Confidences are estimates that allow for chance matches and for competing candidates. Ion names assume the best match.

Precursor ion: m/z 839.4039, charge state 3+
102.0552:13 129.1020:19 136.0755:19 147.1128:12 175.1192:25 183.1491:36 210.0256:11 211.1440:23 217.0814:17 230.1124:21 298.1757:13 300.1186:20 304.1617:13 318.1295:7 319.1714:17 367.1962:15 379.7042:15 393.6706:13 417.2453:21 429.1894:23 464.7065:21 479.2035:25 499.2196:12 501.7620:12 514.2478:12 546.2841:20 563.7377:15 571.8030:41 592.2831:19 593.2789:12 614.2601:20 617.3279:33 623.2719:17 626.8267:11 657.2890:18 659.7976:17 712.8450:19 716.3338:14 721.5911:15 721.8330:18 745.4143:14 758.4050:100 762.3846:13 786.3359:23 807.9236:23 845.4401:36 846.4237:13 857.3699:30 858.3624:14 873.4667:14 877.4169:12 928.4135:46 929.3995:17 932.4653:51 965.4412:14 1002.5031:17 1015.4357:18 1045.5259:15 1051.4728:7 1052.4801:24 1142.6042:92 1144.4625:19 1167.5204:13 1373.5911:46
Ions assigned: 147.1128 is y1 +K, 758.4050 is y8, 379.7042 is y8²⁺, 845.4401 is y9 +S, 932.4653 is y10 +S, 1142.6042 is y12 +PL, 571.8030 is y12²⁺, 657.2890 is b6, 786.3359 is b7 +E, 393.6706 is b7²⁺, 857.3699 is b8 +A, 429.1894 is b8²⁺, 928.4135 is b9 +A, 464.7065 is b9²⁺, 1015.4357 is b10 +S, 623.2719 is b12²⁺ +ET, 1373.5911 is b13 +Q, 129.1020 is y1-H2O, 546.2841 is y6-H2O, 626.8267 is y13-H2O²⁺, 499.2196 is b10-H2O²⁺, 563.7377 is b11-H2O²⁺, 614.2601 is b12-H2O²⁺, 183.1491 is internal PL-CO, 211.1440 is internal PL, 217.0814 is internal SE, 230.1124 is internal TQ, 298.1757 is internal PLS, 300.1186 is internal SET-H2O, 318.1295 is internal SET, 367.1962 is internal PPTA, 102.0552 is Imm-E
Call: RDGEAQEAASETQPLSSPPTAASSK with an M+1 precursor, fairly confident
Molecular formula: C102H167N31O43 | Calculated mass: 2514.1834 Da | Intensity explained: 62% | Bonds covered: 11 of 24 | Source protein: Calcineurin-binding protein cabin-1 (CABIN1, Q9Y6J0) | Observed mass: 2515.190 Da (M+1 peak) | Stretches of unproven order: R1-Q6, E11-T12, P14-L15, P18-S24

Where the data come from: The specimen is from Homo sapiens. Conditions of this sample: strain: primary erythroid progenitor (CFU-E) cells; material: whole cell lysate; clinical group: healthy donor; treatment: unstimulated, growth factor deprived; method: label-free LC-MS/MS, Q Exactive. The protease here was trypsin. MS2 fragmentation method: HCD.